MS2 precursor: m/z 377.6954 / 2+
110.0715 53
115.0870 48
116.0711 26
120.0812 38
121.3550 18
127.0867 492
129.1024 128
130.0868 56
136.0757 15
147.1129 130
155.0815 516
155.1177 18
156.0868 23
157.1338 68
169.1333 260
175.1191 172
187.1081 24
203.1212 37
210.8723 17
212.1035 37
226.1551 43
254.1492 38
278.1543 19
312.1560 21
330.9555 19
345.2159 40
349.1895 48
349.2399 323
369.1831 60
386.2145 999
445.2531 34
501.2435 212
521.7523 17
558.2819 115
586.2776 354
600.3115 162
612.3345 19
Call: GPVDPNR
Conf.: good, 95%
Elemental formula: C31H51N11O11; Calculated mass: 753.3770 Da; Explained intensity: 60%; Cleavages seen: 5 of 6; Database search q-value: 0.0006; From protein: Large ribosomal subunit protein uL3 (rplC, P42920); Location: 147-153; Measured neutral mass: 753.376 Da; Order not shown by the fragments: P5-N6
Annotation:
a2	127.0867
b2	155.0815
b2 iso1	156.0868
y1	175.1191
int. PN	212.1035
a3	226.1551
b3	254.1492
int. PVD	312.1560
y6++	349.1895
b4	369.1831
y3	386.2145
y4	501.2435
y5	600.3115

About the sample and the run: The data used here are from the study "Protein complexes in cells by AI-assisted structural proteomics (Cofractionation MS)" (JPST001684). Biological source: Bacillus subtilis subsp. subtilis str. 168. Recorded for this sample: strain: 168. Peptides were produced with trypsin as the protease. Instrument | Q Exactive.